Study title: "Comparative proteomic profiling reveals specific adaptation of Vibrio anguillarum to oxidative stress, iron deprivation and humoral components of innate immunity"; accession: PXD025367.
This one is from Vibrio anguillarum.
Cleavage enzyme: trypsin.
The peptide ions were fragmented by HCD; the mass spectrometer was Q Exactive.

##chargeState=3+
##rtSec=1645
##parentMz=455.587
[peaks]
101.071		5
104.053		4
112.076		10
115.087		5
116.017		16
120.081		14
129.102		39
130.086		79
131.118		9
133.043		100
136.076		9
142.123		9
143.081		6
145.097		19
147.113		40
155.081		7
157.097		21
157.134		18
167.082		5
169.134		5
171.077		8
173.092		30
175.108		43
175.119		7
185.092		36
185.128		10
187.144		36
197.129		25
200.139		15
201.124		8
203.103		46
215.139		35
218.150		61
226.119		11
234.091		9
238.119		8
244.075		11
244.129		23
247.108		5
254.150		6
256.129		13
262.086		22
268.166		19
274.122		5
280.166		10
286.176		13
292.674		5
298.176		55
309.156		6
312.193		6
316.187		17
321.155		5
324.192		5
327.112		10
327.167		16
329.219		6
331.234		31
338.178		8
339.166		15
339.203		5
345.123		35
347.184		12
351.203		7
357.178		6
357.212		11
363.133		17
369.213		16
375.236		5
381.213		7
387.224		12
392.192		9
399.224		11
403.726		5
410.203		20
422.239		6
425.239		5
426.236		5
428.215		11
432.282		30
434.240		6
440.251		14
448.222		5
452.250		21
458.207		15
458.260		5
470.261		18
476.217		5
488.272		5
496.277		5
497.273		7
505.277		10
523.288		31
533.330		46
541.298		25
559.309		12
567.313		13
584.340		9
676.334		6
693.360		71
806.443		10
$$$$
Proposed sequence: TTLTAAIC[+57.0215]TTLAK - 99%
Modifications: carbamidomethylation on C8; Calculated mass: 1363.7381 Da; Intensity explained: 58%; Source protein: Elongation factor Tu (tuf, A0A191W0Y9); Protein positions: 26-38; Organism: Vibrio anguillarum; Measured neutral mass: 1363.739 Da; Residues the ladder does not order: T4-A5
Peak identities: y1 +K (147.113), y2 +A (218.150), y3 +L (331.234), y4 +T (432.282), y5 +T (533.330), y6 +C[+57.0215] (693.360), y6 2+ (347.184), y7 +I (806.443), y7 2+ (403.726), b2 +TT (203.103), b3 +L (316.187), b5 +TA (488.272), b6 +A (559.309), y1-H2O (129.102), y1-NH3 (130.086), y2-H2O (200.139), y2-NH3 (201.124), y6-NH3 (676.334), y6-H2O 2+ (338.178), b2-H2O (185.092), b3-H2O (298.176), b4-H2O (399.224), b5-H2O (470.261), b6-H2O (541.298), a2 (175.108), int. TAA-H2O (226.119), int. TAA (244.129), int. LTA-H2O (268.166), int. LTA (286.176), int. C[+57.0215]TT-H2O (345.123), int. LTAA (357.212), int. C[+57.0215]TT (363.133), int. TLTA (387.224), int. IC[+57.0215]TT (476.217), immonium C(cam) (133.043)